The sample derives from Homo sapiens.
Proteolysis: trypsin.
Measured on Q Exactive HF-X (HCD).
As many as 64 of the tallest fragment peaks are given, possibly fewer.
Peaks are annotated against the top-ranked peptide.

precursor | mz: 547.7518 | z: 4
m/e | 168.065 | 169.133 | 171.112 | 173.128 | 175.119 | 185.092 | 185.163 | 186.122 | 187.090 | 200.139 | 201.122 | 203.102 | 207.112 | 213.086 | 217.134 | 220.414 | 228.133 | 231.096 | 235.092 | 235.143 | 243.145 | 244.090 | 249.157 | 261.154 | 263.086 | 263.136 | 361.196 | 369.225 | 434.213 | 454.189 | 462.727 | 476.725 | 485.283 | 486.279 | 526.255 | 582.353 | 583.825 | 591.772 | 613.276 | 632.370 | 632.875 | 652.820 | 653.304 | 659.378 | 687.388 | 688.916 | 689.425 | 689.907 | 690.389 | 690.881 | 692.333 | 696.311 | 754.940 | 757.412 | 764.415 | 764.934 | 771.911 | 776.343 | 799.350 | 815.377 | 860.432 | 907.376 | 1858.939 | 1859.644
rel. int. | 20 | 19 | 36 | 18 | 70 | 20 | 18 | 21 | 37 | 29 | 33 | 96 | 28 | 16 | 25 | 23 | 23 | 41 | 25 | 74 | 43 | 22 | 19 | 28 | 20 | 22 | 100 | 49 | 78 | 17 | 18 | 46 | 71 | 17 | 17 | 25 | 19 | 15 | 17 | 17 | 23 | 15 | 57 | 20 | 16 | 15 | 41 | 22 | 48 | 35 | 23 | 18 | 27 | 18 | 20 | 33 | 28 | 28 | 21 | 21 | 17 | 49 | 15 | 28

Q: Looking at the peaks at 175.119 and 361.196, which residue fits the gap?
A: Spacing 186.077 -> tryptophan (W), residue mass 186.079.

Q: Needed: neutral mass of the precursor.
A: Neutral mass: 2186.978 Da; formula: (m/z − 1.00728) × 4.

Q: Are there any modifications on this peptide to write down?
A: No, nothing to report.

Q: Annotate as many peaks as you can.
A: y1 +R 175.119, y2 +W 361.196, y4 +HD 613.276, y5 +Y 776.343, y6 +M 907.376, y6^2 454.189, y15^3 653.304, y16^3 +E 696.311, b2 +TE 231.096, b10^2 591.772, b2-18 213.086, a2 203.102

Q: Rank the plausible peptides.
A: TESEAREIEHVMYHDWR, confident, 99%

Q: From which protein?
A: Small ribosomal subunit protein mS34 (MRPS34, P82930), residues 124 to 140.

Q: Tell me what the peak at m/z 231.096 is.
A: The m/z 231.096 peak is b2, meaning the first 2 residues (TE), charge 1+.

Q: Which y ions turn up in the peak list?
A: y1, y2, y4, y5, y6, y15 and y16.